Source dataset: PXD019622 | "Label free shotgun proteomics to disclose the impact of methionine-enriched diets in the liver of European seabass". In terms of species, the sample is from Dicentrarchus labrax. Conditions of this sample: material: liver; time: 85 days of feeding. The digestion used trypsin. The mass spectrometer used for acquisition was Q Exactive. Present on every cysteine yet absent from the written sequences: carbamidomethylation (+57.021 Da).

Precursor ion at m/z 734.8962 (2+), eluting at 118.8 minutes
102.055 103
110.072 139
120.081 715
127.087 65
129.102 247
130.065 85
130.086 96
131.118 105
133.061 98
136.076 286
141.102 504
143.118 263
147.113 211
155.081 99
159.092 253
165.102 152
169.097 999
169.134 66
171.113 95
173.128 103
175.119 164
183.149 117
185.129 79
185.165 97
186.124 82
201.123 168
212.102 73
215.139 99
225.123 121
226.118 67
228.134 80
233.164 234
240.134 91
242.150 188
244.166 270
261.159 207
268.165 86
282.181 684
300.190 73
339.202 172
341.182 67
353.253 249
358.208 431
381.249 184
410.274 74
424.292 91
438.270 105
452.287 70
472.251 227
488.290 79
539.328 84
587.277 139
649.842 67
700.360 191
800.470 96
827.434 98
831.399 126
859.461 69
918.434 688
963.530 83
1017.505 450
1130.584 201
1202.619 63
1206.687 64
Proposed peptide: GIPALVSMLDNPNK, confident, 99%
Monoisotopic mass: 1467.7755 Da
Precursor mass error: +1.6 ppm
Residues whose order the peaks leave open: G1-I2, P12-N13
Identified fragments: 129.10 is y1-H2O; 130.09 is y1-NH3; 143.12 is a2; 147.11 is y1; 171.11 is b2; 268.17 is b3; 282.18 is int(IPA); 300.19 is int(LVS); 339.20 is b4; 341.18 is y3-NH3; 358.21 is y3; 381.25 is int(PALV); 424.29 is a5; 452.29 is b5; 472.25 is y4; 587.28 is y5; 649.84 is y12^2+; 700.36 is y6; 831.40 is y7; 918.43 is y8; 1017.51 is y9; 1130.58 is y10